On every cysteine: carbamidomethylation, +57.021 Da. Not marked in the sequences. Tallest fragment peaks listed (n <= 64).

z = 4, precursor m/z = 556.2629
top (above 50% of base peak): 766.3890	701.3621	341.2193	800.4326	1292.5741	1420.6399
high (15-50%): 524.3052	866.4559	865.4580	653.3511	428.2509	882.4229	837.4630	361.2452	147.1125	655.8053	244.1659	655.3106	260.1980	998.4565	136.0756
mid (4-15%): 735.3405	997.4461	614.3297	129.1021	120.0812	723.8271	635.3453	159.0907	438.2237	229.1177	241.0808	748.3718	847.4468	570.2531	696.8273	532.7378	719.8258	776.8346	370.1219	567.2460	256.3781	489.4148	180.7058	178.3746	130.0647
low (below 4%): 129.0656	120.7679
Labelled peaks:
mz,ion
147.1125,y1
260.1980,y2
361.2452,y3
524.3052,y4
653.3511,y5
655.3106,y16+++
655.8053,b11++
719.8258,b12++
129.1021,y1-H2O
635.3453,y5-H2O
766.3890,y6-H2O
241.0808,b2-H2O
370.1219,b3-H2O
532.7378,b9-H2O++
1292.5741,b11-H2O
1420.6399,b12-H2O
776.8346,b13-NH3++
229.1177,internal-LD
136.0756,imm Y
Candidate: EEEINKDSHLDQMEYTLK
Assignment confidence: 90%
Monoisotopic mass: 2221.0209 Da
Share of listed intensity explained: 46%
Backbone bonds with an ion: 8 of 17
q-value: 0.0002
Source protein: Protein sel-1 homolog 1 isoform X1 (LOC113504919, A0A7E5WR41)
Residues: 83-100
Organism: Trichoplusia ni
Measured neutral mass: 2221.022 Da
Stretches of unproven order: E3-D11

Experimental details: The study covers Spodoptera frugiperda and Trichoplusia ni. Sample details: strain: High Five; material: cells; extract: tryptic peptides, high pH reversed-phase prefractionated; method: MaxQuant Andromeda peak list, HCD FTMS. Proteolysis: trypsin. Note that fragments of known charge are reported as if singly charged.